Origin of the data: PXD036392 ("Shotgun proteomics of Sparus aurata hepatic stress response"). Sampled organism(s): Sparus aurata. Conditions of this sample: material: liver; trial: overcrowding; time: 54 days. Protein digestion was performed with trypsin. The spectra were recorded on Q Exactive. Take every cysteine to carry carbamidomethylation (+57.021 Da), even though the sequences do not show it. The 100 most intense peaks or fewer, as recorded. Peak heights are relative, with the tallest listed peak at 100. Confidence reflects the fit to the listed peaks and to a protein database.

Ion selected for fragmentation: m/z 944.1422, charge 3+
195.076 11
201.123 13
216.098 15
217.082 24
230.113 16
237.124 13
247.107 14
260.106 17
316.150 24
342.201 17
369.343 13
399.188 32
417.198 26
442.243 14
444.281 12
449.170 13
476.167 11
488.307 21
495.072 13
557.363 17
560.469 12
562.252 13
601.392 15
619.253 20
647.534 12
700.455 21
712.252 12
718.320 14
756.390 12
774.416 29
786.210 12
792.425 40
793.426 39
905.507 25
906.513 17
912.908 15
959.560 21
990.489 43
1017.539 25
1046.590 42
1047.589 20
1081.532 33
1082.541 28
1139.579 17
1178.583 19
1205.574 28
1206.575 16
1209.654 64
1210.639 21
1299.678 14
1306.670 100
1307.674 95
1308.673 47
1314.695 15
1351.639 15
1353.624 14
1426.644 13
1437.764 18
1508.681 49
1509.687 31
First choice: VRLEEFTDSQSTDIYSMQVLEVIK, 90%
Elemental formula: C124H200N30O43S
Calculated monoisotopic mass: 2829.4106 Da
Error: -2.1 ppm
Explained intensity: 32%
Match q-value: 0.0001
Stretches of unproven order: V1-F6, T7-D8, S9-Q10, S11-T12, M17-Q18, E21-K24
Annotation: 1209.654 -> y10, 1508.681 -> b13, 990.489 -> b8, 1046.590 -> y9, 1509.687 -> b13 13C, 774.416 -> b6, 1205.574 -> b10, 417.198 -> int(STDI), 959.560 -> y8, 488.307 -> y4, 700.455 -> y6, 1047.589 -> y9 13C, 1437.764 -> y12, 342.201 -> int(VLE), 1206.575 -> b10 13C, 601.392 -> y5